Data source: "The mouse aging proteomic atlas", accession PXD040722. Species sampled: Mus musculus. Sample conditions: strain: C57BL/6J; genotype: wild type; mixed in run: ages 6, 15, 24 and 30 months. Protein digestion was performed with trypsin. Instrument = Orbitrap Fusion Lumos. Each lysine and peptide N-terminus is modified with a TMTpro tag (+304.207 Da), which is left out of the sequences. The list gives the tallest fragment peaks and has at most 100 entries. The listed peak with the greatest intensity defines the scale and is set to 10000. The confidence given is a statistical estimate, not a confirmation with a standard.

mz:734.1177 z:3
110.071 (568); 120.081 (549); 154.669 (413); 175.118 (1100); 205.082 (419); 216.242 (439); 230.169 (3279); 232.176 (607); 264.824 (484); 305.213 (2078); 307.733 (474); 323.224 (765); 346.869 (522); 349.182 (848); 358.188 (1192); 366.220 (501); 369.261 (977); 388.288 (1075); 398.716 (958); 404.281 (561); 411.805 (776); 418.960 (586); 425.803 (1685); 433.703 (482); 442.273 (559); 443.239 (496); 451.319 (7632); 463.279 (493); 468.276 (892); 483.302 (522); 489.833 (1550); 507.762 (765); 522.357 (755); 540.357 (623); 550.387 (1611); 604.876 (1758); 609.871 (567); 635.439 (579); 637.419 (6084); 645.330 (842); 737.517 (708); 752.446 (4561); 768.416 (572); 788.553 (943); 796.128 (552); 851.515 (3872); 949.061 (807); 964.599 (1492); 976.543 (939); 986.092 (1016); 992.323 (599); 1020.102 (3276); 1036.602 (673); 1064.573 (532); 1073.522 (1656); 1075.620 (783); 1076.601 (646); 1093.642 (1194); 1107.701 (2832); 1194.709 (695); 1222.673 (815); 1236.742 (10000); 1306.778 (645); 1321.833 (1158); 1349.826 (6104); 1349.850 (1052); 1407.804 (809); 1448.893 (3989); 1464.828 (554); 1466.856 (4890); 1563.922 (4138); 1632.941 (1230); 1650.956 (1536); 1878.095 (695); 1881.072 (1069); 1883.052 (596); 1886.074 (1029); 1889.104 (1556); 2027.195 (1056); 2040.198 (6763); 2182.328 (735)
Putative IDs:
* KLQEEIVN[Deamidated]SVK 99%
Chemical formula: C80[13C]21H173N17[15N]6O29
Calculated mass: 2199.3296 Da
Explained intensity: 52%
Bond coverage: 10 of 10
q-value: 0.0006
Protein match: Iron-sulfur clusters transporter ABCB7, mitochondrial (Abcb7, Q61102)
Position in protein: 735-745
Taxon: Mus musculus
Neutral mass: 2199.331 Da
Order not fixed by the main ion series: none
Peaks accounted for: 1236.742: b5 | 451.319: y1 | 1349.826: b6 | 637.419: y3 | 752.446: y4 | 1563.922: b8 | 1448.893: b7 | 851.515: y5 | 1107.701: b4 | 305.213: cleaved tag | 425.803: b2++ | 550.387: y2 | 489.833: b3++ | 1650.956: b9 | 964.599: y6 | 1632.941: b9-H2O | 1093.642: y7 | 1321.833: a6 | 369.261: b1++ | 1222.673: y8 | 737.517: b1 | 609.871: b5-H2O++